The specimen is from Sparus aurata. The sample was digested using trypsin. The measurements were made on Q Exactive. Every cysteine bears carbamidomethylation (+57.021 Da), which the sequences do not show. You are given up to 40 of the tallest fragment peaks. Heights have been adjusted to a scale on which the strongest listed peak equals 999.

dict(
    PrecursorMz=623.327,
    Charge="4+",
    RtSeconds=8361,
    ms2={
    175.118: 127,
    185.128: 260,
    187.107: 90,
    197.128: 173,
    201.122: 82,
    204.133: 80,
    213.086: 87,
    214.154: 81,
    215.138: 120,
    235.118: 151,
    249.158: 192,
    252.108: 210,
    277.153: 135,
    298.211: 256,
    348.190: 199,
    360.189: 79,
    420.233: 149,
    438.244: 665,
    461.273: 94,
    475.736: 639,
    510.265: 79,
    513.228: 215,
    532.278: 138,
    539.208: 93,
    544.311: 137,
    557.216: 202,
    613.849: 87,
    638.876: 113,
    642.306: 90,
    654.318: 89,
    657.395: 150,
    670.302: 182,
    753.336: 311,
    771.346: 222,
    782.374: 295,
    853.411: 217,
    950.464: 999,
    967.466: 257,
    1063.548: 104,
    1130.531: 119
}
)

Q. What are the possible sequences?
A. SPDEGAITPVYLALLPAGATDPHGK (prob. 99%)

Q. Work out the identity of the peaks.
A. 950.464 (y10); 438.244 (y4); 475.736 (y10++); 753.336 (b8-H2O); 782.374 (y8); 185.128 (internal AI); 967.466 (b10); 298.211 (internal LAL); 771.346 (b8); 853.411 (y9); 513.228 (internal PAGATD); 557.216 (b6); 348.190 (internal YLA); 249.158 (internal YL-CO); 670.302 (b7); 197.128 (internal PV); 235.118 (internal PH); 657.395 (internal PVYLAL); 420.233 (y4-H2O); 532.278 (y11++); 544.311 (internal PVYLA); 277.153 (internal YL); 215.138 (internal IT); 1130.531 (b11); 1063.548 (y11); 461.273 (internal YLAL); 539.208 (b6-H2O); 642.306 (a7); 187.107 (y2-NH3); 654.318 (y6); 213.086 (internal PD); 204.133 (y2); 360.189 (internal PVY)

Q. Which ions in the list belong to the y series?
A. y2, y4, y6, y8, y9, y10 and y11.

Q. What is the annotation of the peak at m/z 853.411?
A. m/z 853.411: y9, the last 9 residues (AGATDPHGK), charge 1+.

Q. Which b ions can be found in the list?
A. b6, b7, b8, b10 and b11.

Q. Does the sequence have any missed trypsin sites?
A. No, none.